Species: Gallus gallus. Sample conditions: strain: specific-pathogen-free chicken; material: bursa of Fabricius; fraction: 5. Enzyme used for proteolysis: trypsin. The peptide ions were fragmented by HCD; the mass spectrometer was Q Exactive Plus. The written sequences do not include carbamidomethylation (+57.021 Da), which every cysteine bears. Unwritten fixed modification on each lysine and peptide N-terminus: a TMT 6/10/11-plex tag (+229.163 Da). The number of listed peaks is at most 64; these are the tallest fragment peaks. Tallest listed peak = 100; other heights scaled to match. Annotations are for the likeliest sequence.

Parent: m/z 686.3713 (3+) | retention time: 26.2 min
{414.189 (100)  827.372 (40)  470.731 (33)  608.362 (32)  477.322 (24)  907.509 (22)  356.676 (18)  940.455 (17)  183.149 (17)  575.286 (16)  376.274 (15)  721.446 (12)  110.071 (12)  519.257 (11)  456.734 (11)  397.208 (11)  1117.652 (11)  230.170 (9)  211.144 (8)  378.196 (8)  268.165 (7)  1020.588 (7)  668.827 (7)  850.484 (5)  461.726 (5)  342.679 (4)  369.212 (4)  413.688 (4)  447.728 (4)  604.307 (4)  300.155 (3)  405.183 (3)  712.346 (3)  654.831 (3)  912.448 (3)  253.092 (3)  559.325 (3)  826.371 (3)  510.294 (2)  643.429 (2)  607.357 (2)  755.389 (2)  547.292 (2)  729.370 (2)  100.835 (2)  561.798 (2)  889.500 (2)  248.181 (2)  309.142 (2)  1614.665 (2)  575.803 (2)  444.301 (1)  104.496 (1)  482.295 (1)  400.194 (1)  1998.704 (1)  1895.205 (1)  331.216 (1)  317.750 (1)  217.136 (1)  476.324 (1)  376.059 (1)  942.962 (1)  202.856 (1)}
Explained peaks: immonium H = 110.071, int(LP-CO) = 183.149, int(LP) = 211.144, tag ion = 230.170, int(HD) = 253.092, int(PLG) = 268.165, int(LGE) = 300.155, a1 = 331.216, b4²⁺ = 356.676, y1 = 376.274, int(PLGE) = 397.208, b5-H2O²⁺ = 405.183, b5²⁺ = 414.189, b6-H2O²⁺ = 461.726, b6²⁺ = 470.731, y2 = 477.322, int(PLGEI) = 510.294, b7²⁺ = 519.257, a3 = 547.292, y8²⁺ = 559.325, b3 = 575.286, b8²⁺ = 575.803, b9²⁺ = 604.307, y9-NH3²⁺ = 607.357, y3 = 608.362, b10²⁺ = 668.827, b4 = 712.346, y4 = 721.446, b5 = 827.372, y5 = 850.484, y6-H2O = 889.500, y6 = 907.509, b6 = 940.455, y7 = 1020.588, y8 = 1117.652
Proposed peptides: {"ESEHDLPLGEIMTK": 0.99}
PTMs: only the fixed ones; Theoretical neutral mass: 2056.0916 Da; Share of listed intensity explained: 86%; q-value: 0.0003; Observed mass: 2056.092 Da; Stretches of unproven order: E1-E3